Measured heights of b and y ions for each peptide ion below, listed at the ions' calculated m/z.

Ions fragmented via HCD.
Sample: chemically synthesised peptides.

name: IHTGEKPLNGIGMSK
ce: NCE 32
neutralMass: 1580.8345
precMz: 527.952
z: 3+
masses: [147.113, 234.145, 251.150, 352.198, 365.185, 382.208, 422.207, 458.750, 522.797, 535.291, 538.262, 587.318, 592.312, 615.829, 666.357, 706.355, 734.882, 819.439, 916.492, 1044.587]
heights: [28, 19, 89, 12, 6, 7, 22, 12, 13, 7, 4, 3, 21, 13, 100, 26, 5, 12, 53, 3]
assignment: ["y1", "y2", "b2", "b3", "y3", "b7(2+)", "y4", "y9(2+)", "y10(2+)", "y5", "b5", "y11(2+)", "y6", "y12(2+)", "b6", "y7", "y14(2+)", "y8", "y9", "y10"]

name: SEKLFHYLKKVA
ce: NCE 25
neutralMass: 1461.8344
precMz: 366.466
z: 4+
masses: [189.123, 217.082, 286.845, 317.218, 361.234, 371.698, 373.562, 416.261, 425.580, 429.763, 445.313, 458.261, 458.603, 459.275, 503.298, 558.397, 559.840, 623.887, 721.461, 742.388]
heights: [15, 20, 7, 24, 33, 28, 9, 67, 13, 100, 17, 17, 24, 50, 44, 13, 39, 9, 11, 9]
assignment: ["y2", "b2", "y7(3+)", "y3", "y6(2+)", "b6(2+)", "y9(3+)", "y10(3+)", "b10(3+)", "y7(2+)", "y4", "b4", "b11(3+)", "y11(3+)", "y8(2+)", "y5", "y9(2+)", "y10(2+)", "y6", "b6"]

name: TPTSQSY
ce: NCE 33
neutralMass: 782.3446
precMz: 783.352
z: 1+
masses: [182.081, 199.108, 269.113, 300.155, 387.187, 397.172, 484.204, 515.246, 602.278, 682.304]
heights: [30, 100, 31, 39, 43, 30, 22, 60, 26, 67]
assignment: ["y1", "b2", "y2", "b3", "b4", "y3", "y4", "b5", "b6", "y6"]

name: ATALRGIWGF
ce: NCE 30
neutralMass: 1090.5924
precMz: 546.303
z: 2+
masses: [166.086, 173.092, 223.108, 244.129, 357.213, 409.187, 435.253, 460.261, 463.764, 513.314, 570.336, 683.420, 735.394, 848.478, 869.499, 919.515, 926.521, 1020.562]
heights: [72, 30, 95, 4, 6, 28, 7, 4, 27, 13, 7, 100, 21, 24, 83, 73, 54, 7]
assignment: ["y1", "b2", "y2", "b3", "b4", "y3", "b8(2+)", "y8(2+)", "b9(2+)", "b5", "b6", "b7", "y6", "y7", "b8", "y8", "b9", "y9"]

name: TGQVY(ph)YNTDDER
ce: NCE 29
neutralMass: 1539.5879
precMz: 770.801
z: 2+
masses: [159.076, 175.119, 287.135, 304.162, 386.203, 419.188, 534.215, 627.737, 629.233, 635.263, 691.767, 720.277, 749.306, 792.296, 906.339, 912.369, 1155.399, 1237.441, 1254.467, 1439.547]
heights: [8, 6, 62, 31, 16, 11, 9, 14, 11, 19, 8, 3, 35, 3, 1, 61, 100, 4, 57, 1]
assignment: ["b2", "y1", "b3", "y2", "b4", "y3", "y4", "y9(2+)", "b5", "y5", "y10(2+)", "y11(2+)", "y6", "b6", "b7", "y7", "y8", "b10", "y9", "y11"]

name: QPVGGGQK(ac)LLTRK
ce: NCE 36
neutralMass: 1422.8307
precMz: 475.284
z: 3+
masses: [147.113, 259.176, 303.214, 315.719, 400.771, 404.262, 464.801, 493.311, 496.251, 517.346, 521.822, 550.333, 599.867, 630.430, 639.370, 800.535, 928.594, 985.615, 1042.637, 1099.658]
heights: [6, 3, 10, 2, 9, 45, 3, 14, 3, 100, 21, 64, 13, 86, 3, 39, 3, 2, 3, 8]
assignment: ["y1", "y4(2+)", "y2", "y5(2+)", "y6(2+)", "y3", "y7(2+)", "y8(2+)", "b6", "y4", "y9(2+)", "y10(2+)", "y11(2+)", "y5", "b12(2+)", "y6", "y7", "y8", "y9", "y10"]